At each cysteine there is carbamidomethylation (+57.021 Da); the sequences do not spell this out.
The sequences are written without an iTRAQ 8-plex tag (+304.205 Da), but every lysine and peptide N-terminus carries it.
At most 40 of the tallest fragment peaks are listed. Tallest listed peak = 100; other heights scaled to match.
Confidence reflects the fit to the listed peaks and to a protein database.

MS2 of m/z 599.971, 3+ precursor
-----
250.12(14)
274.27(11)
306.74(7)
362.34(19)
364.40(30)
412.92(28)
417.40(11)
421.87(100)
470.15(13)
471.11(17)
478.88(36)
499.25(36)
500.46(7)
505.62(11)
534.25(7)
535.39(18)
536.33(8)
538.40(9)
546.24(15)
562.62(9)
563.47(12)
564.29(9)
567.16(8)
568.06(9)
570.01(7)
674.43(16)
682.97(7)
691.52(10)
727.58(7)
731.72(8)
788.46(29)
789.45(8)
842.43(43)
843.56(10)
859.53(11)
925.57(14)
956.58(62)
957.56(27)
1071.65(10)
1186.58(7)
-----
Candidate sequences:
1. GHLDDPANQEIER, probability 99%
Formula: C68[13C]7H120N23[15N]O27
Backbone bonds with an ion: 10 of 12
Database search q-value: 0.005
From protein: Aconitate hydratase, mitochondrial (Aco2, Q9ER34)
Peptide ends: one end was not made by the enzyme
Fragment assignments:
- b2^2, 250.12
- b3^2, 306.74
- b1, 362.34
- b4^2, 364.40
- y3, 417.40
- b5^2, 421.87
- y8^2, 478.88
- b2, 499.25
- y4, 546.24
- y5, 674.43
- b10^2, 691.52
- b4, 727.58
- y6, 788.46
- y6 isotope, 789.45
- b5, 842.43
- b5 isotope, 843.56
- y7, 859.53
- y8, 956.58
- y8 isotope, 957.56
- y9, 1071.65
- y10, 1186.58

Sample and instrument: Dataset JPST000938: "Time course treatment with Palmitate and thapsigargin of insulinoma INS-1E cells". This sample is of Rattus rattus origin. The sample: material: INS-1E insulinoma cells; strain: INS-1E. The protein sample was treated with trypsin for digestion. The instrument in this experiment was LTQ Orbitrap Velos; ions were fragmented by CID. Fragment tolerance: 0.5 m/z.